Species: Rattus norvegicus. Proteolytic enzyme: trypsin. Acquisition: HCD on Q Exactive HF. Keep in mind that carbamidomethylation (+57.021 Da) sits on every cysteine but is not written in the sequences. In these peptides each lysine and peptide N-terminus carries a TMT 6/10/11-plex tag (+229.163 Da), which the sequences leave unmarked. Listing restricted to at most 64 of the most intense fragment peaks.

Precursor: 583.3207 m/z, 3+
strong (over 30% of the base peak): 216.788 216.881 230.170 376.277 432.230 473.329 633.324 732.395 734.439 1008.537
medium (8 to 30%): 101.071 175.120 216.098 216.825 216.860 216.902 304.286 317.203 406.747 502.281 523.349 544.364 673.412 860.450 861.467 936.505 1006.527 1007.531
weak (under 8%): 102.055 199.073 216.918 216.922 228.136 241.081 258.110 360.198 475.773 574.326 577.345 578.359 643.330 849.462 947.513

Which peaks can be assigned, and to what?
473.329 = y2; 230.170 = cleaved tag; 633.324 = b4; 376.277 = y1; 732.395 = b5; 860.450 = b6; 544.364 = y3; 101.071 = imm Q; 502.281 = b3; 673.412 = y4; 102.055 = imm E

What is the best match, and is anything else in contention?
NASMVQSQEAPK
Assignment confidence: 99%

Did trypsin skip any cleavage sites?
None present.

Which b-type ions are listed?
b3, b4, b5 and b6.

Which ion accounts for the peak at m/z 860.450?
The ion b6 accounts for m/z 860.450: the first 6 residues (NASMVQ), charge 1+.

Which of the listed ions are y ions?
y1, y2, y3 and y4.